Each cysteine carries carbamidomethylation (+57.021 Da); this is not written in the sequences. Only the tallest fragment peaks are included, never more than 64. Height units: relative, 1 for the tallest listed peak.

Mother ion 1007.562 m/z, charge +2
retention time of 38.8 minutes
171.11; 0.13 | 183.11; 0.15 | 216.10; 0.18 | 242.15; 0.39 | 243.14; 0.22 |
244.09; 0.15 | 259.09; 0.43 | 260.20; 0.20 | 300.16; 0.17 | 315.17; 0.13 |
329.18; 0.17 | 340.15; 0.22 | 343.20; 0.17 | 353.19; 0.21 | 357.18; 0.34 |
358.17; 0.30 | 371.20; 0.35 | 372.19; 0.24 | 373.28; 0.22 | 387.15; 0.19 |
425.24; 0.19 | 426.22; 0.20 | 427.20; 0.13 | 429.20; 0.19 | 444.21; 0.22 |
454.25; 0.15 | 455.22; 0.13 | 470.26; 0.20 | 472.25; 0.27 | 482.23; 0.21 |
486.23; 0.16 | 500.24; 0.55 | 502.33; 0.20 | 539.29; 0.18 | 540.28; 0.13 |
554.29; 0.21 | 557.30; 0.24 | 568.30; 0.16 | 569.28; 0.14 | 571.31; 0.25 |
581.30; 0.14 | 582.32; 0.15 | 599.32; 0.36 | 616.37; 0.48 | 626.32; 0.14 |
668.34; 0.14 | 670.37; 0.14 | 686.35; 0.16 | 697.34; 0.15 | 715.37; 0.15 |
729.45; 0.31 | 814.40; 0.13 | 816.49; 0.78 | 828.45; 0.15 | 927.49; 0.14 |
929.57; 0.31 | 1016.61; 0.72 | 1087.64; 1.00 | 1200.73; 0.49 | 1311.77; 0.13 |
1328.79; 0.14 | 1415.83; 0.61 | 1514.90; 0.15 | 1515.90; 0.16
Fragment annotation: 171.11 (int(GI)); 216.10 (int(SQ)); 242.15 (b3); 243.14 (int(IE)); 244.09 (int(NE)); 259.09 (int(EE)); 260.20 (y2); 300.16 (int(GIE)); 315.17 (int(VSQ)); 329.18 (int(SQL)); 340.15 (int(EEV-H2O)); 343.20 (a4); 353.19 (b4-H2O); 357.18 (int(LNE)); 358.17 (int(EEV)); 371.20 (b4); 373.28 (y3); 444.21 (int(EVSQ)); 470.26 (int(LNEL)); 482.23 (b5-H2O); 500.24 (b5); 502.33 (y4); 571.31 (a6); 581.30 (b6-H2O); 599.32 (b6); 616.37 (y5); 668.34 (b7-H2O); 686.35 (b7); 729.45 (y6); 814.40 (b8); 816.49 (y7); 927.49 (b9); 929.57 (y8); 1016.61 (y9); 1087.64 (y10); 1200.73 (y11); 1311.77 (y12-NH3); 1328.79 (y12); 1415.83 (y13); 1514.90 (y14); 1515.90 (y14 M+1)
Sequences that fit:
  AGIEEVSQLASLSLNELLK: 0.99
Mods: none
Chemical formula: C88H152N22O31
Theoretical neutral mass: 2013.0994 Da
Matched intensity: 75%
Bond coverage: 15 of 18
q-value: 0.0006
Organism: Fusobacterium nucleatum
Observed mass: 2013.109 Da

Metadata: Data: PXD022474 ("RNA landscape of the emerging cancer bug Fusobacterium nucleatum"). Species: Fusobacterium nucleatum subsp. nucleatum ATCC 23726. Digest: trypsin. Acquisition: HCD on Orbitrap Fusion.